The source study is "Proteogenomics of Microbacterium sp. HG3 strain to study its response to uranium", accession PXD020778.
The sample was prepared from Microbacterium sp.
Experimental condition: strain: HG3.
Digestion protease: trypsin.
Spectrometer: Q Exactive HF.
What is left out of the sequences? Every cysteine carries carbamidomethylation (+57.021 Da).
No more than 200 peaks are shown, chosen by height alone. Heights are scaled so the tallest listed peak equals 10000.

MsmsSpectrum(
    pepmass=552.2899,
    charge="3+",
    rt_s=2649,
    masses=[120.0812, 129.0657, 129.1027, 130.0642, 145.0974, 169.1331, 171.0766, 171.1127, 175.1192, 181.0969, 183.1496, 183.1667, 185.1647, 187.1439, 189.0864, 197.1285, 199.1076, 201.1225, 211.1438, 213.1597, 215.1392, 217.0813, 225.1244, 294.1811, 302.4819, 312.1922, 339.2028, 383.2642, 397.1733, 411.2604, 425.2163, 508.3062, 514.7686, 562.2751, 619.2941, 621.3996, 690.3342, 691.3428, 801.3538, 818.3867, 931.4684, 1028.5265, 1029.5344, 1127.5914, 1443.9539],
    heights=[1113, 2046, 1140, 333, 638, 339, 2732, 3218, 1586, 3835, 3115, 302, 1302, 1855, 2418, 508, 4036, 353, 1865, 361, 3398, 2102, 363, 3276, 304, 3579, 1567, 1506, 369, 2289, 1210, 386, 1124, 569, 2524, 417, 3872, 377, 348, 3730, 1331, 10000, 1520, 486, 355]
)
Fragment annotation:
175.1192: y1 +R
425.2163: y3 +SY
562.2751: y4 +H
619.2941: y5 +G
690.3342: y6 +A
818.3867: y7 +Q
931.4684: y8 +L
1028.5265: y9 +P
514.7686: y9^2
1127.5914: y10 +V
217.0813: b2 +TD
801.3538: y7-NH3
397.1733: b4-H2O
189.0864: a2
129.0657: AG internal
169.1331: VP-CO internal
171.1127: PT-CO internal
181.0969: PT-H2O internal
183.1496: PL-CO internal
185.1647: LV-CO internal
187.1439: TL-CO internal
197.1285: VP internal
199.1076: PT internal
211.1438: PL internal
213.1597: LV internal
215.1392: TL internal
294.1811: PTL-H2O internal
312.1922: PTL internal
339.2028: PLQ internal
411.2604: PTLV internal
621.3996: PTLVPL internal
691.3428: y6+i
1029.5344: y9+i
Candidates, best first:
1. TDPTLVPLQAGHSYR: 99%
Formula: C73H115N21O23
Precursor mass error: +0.2 ppm
Matched intensity: 88%
Bonds covered: 10 of 14
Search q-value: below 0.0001
Order taken from the database: T1-D2, P3-L5, S13-Y14